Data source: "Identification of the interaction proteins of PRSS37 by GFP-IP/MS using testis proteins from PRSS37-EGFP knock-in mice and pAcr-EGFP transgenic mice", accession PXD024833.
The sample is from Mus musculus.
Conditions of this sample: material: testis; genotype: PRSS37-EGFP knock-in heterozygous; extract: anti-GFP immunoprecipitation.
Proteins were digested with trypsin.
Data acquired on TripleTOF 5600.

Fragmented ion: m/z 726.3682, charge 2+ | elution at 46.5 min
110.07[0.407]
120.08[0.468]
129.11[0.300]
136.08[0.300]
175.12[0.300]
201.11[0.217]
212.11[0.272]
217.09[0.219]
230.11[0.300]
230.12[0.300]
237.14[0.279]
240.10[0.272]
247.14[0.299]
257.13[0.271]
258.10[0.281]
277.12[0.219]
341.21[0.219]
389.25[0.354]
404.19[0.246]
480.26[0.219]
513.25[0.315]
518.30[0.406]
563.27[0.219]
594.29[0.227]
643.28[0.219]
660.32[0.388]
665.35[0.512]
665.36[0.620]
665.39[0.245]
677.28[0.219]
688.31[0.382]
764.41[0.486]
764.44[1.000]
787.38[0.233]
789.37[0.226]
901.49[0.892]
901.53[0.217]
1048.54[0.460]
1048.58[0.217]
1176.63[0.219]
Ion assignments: {"175.12": "y1", "389.25": "y3", "518.30": "y4", "665.36": "y5", "764.44": "y6", "901.49": "y7", "1048.54": "y8", "1176.63": "y9", "688.31": "b6", "787.38": "b7", "258.10": "b3-H2O", "237.14": "internal HV", "110.07": "H immonium", "120.08": "F immonium"}
Putative peptide: SSTQFHVFELTR (confidence 0.99)
Chemical formula: C65H98N18O20
Matched intensity: 47%
Backbone bonds with an ion: 8 of 11
Protein's organism: Mus musculus
Precursor neutral mass: 1450.722 Da
Order not shown by the fragments: S1-T3, L10-T11